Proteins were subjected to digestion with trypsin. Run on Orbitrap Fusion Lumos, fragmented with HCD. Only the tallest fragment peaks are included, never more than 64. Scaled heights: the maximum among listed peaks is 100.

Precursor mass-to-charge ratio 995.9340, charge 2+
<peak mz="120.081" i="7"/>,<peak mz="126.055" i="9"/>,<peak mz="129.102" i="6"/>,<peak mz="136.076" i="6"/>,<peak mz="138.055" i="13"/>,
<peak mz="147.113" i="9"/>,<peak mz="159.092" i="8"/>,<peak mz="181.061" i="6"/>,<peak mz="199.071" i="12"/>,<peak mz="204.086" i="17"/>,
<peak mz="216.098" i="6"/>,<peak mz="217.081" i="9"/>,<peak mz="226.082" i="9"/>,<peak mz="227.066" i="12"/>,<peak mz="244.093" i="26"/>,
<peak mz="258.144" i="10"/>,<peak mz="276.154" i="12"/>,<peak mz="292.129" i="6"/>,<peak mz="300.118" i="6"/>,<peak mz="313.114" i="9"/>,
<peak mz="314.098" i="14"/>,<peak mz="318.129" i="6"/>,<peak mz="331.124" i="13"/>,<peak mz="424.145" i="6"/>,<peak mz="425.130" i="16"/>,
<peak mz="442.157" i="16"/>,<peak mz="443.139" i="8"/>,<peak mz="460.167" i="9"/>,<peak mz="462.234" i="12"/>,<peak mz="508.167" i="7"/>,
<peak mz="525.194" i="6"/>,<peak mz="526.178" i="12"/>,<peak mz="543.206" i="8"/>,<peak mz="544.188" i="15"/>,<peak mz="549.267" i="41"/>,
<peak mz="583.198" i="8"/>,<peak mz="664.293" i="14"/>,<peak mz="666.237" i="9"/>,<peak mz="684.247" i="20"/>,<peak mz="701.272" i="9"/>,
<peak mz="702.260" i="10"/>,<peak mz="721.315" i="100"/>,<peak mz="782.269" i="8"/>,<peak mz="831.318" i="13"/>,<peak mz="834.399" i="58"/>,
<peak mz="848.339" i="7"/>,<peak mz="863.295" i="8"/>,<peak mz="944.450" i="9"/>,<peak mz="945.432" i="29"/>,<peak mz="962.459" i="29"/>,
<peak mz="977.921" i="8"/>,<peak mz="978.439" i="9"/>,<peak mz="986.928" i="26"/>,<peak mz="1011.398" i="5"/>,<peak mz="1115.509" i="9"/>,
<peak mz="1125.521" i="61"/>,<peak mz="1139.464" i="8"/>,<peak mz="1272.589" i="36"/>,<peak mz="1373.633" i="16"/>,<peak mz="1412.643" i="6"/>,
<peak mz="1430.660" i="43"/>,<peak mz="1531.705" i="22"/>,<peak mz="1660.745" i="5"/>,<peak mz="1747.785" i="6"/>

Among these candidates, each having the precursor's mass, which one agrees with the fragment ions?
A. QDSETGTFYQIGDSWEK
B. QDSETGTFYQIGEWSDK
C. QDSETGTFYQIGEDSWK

Best fit: A
Matched b and y ions per candidate: 18 for A, 15 for B and 15 for C.

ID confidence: 0.99
Annotated peaks: y1 147.113 | y2 276.154 | y3 462.234 | y4 549.267 | y5 664.293 | y6 721.315 | y7 834.399 | y8 962.459 | y9 1125.521 | y10 1272.589 | y11 1373.633 | y12 1430.660 | y13 1531.705 | y14 1660.745 | y15 1747.785 | b2 244.093 | b3 331.124 | b4 460.167 | y1-18 129.102 | y2-18 258.144 | y8-18 944.450 | y8-17 945.432 | y12-18 1412.643 | b2-18 226.082 | b2-17 227.066 | b3-18 313.114 | b3-17 314.098 | b4-18 442.157 | b4-17 443.139 | b5-18 543.206 | b5-17 544.188 | b7-18 701.272 | b7-17 702.260 | b8-18 848.339 | b9-18 1011.398 | b10-18 1139.464 | a2 216.098 | precursor-18^2 986.928 | int(SE-18) 199.071 | int(SE) 217.081 | int(YQ) 292.129 | int(SET-18) 300.118 | int(SET) 318.129 | F immonium 120.081 | Y immonium 136.076 | W immonium 159.092